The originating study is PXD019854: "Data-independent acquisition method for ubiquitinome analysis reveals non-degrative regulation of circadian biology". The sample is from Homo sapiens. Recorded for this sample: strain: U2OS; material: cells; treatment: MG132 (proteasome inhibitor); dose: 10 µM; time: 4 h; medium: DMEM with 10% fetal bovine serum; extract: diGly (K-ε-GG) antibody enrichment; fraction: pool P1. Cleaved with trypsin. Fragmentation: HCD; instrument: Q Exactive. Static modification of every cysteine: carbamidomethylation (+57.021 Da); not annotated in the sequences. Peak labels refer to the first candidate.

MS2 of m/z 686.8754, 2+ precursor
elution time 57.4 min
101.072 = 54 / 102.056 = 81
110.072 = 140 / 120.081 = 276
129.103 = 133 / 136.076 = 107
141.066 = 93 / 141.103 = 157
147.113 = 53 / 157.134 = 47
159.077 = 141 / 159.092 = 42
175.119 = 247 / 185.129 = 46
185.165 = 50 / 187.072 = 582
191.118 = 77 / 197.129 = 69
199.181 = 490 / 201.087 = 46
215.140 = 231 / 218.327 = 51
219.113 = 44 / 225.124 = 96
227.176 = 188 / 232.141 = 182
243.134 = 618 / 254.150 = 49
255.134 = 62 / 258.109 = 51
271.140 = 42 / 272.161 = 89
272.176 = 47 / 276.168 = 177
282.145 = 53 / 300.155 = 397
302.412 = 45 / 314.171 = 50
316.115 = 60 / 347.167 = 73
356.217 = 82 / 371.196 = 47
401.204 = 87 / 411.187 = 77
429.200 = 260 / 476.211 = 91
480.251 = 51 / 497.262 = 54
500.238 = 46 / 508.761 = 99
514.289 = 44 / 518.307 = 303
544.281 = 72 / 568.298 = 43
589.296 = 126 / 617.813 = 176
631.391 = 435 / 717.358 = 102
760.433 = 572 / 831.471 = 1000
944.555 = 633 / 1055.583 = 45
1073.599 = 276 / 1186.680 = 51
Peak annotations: 175.119 y1, 276.168 y2, 518.307 y3, 631.391 y4, 760.433 y5, 831.471 y6, 944.555 y7, 1073.599 y8, 1186.680 y9, 187.072 b2, 300.155 b3, 429.200 b4, 1055.583 y8-H2O, 282.145 b3-H2O, 411.187 b4-H2O, 159.077 a2, 272.161 a3, 401.204 a4, 157.134 internal LA-CO, 185.129 internal LA, 201.087 internal AE, 215.140 internal EL-CO, 225.124 internal EL-H2O, 243.134 internal EL, 314.171 internal ELA, 356.217 internal LEL, 102.056 Imm-E
Likeliest peptide: GELELAELK[GG]TR 99%
Monoisotopic mass: 1371.7358 Da
Precursor mass error: +0.3 ppm
Bond coverage: 9 of 10
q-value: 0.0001
Source protein: Exonuclease V (EXO5, Q9H790)
Position in protein: 190-200